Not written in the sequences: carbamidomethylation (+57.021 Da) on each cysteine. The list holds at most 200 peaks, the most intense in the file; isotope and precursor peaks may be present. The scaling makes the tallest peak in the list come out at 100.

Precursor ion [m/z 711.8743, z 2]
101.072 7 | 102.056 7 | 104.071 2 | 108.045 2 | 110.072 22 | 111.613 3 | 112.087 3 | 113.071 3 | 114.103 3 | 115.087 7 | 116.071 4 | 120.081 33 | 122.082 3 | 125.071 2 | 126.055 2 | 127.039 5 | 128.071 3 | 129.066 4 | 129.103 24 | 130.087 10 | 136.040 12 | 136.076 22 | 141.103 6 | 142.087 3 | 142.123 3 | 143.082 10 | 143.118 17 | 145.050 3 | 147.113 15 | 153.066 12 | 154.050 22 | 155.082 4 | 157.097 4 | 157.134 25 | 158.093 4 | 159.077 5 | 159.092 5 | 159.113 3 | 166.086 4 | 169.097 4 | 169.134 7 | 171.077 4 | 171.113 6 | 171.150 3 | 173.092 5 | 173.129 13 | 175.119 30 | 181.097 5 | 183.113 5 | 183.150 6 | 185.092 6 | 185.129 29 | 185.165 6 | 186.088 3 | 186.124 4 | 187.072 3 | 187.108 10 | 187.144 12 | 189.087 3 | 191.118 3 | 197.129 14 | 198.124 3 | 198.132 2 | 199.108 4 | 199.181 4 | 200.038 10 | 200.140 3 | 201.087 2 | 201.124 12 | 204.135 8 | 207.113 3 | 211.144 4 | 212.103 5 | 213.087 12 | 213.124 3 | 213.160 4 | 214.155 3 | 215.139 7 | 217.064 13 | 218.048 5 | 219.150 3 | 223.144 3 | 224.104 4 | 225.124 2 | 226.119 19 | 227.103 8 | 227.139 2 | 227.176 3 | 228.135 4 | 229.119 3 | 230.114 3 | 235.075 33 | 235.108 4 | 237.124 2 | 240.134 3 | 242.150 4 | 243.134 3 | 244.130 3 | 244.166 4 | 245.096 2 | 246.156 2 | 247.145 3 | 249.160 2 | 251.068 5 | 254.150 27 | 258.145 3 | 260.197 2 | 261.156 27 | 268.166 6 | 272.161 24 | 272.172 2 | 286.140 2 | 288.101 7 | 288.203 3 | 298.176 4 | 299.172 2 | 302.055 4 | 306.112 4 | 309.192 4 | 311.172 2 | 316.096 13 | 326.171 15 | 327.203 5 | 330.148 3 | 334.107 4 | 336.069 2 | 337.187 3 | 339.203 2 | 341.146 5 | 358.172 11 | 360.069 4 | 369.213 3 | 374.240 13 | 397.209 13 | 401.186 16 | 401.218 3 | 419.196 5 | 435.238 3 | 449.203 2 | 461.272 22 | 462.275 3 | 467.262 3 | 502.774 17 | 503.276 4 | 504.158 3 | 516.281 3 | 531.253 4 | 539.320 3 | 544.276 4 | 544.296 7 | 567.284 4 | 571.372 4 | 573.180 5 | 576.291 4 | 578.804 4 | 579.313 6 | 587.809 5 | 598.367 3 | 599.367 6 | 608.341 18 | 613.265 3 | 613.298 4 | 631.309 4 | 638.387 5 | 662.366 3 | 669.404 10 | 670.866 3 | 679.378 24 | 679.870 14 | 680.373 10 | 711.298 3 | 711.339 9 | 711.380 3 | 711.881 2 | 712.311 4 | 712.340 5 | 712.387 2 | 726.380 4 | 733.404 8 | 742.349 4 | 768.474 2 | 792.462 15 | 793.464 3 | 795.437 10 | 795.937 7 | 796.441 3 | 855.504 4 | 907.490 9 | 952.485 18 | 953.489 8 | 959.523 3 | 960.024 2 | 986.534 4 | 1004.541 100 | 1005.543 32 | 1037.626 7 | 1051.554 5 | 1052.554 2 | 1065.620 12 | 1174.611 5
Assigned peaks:
- y1, 147.113
- y2, 204.135
- y3, 261.156
- y4, 374.240
- y5, 461.272
- y6, 608.341
- y7, 679.378
- y8, 792.462
- y9, 907.490
- y10, 1004.541
- y10++, 502.774
- y11++, 576.291
- b2, 185.129
- b3, 272.161
- b4, 419.196
- y1-H2O, 129.103
- y1-NH3, 130.087
- y2-H2O, 186.124
- y2-NH3, 187.108
- y3-NH3, 244.130
- y10-H2O, 986.534
- y11-CH4SO++, 544.296
- y11-H2O++, 567.284
- y12-CH4SO, 1174.611
- b3-H2O, 254.150
- b4-H2O, 401.186
- b6-H2O, 613.265
- a2, 157.134
- a3, 244.166
- p-CH4SO++, 679.870
- internal IGG, 228.135
- internal SIG-H2O, 240.134
- internal SIG, 258.145
- internal ASM(ox)-H2O, 288.101
- internal ASM(ox), 306.112
- internal PDI, 326.171
- internal PDIA, 397.209
- internal PDIAF, 544.276
- internal PDIAFS, 631.309
- imm(F), 120.081
- y5 isotope, 462.275
- y10++ isotope, 503.276
- p-CH4SO++ isotope, 680.373
- y8 isotope, 793.464
- y10 isotope, 1005.543
Sequences that fit:
* LASM(ox)PDIAFSIGGK | almost certain, 99%
Mass error: +8.1 ppm
Matched intensity: 42%
Bonds covered: 12 of 13

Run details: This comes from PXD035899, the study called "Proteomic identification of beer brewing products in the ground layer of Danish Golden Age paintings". Canvas samples extracted in GuHCl/TCEP/CAA/Tris at 80°C, LysC then trypsin digestion, C18 stage-tip cleanup; nanoLC C18 77 min gradient, DDA on Q Exactive HF (pilot top12, main top10) or Q Exactive HF-X. Sample details: material: painting ground layer (canvas). Enzyme used for proteolysis: trypsin. Data were collected with HCD fragmentation on Q Exactive HF.